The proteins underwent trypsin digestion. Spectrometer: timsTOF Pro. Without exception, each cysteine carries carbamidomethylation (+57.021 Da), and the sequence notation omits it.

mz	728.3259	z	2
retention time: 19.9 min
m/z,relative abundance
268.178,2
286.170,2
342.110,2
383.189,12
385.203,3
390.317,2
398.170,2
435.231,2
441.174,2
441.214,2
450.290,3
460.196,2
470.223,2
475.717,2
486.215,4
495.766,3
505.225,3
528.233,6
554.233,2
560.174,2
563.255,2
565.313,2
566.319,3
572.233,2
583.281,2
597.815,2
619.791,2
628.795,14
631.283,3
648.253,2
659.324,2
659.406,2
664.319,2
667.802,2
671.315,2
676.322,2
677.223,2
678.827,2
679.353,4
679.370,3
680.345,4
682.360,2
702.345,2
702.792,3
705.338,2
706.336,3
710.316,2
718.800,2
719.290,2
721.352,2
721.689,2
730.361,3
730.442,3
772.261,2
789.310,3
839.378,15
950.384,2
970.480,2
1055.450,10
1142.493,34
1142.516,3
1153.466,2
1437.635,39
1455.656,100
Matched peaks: precursor 1455.656, y10 1142.493, y7 839.378, b4-H2O 383.189, y9 1055.450, y9++ 528.233, y6 679.353, y3 450.290, a3 286.170, y4 565.313, b11 1153.466, b5-H2O 470.223, y8-H2O++ 475.717
Leading candidate: EALSSECGGDFKR (0.99)
Elemental formula: C59H94N18O23S | Monoisotopic mass: 1454.6460 Da | Explained intensity: 54% | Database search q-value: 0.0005 | Measured neutral mass: 1454.637 Da | Residues whose order the peaks leave open: E1-L3, S5-E6, K12-R13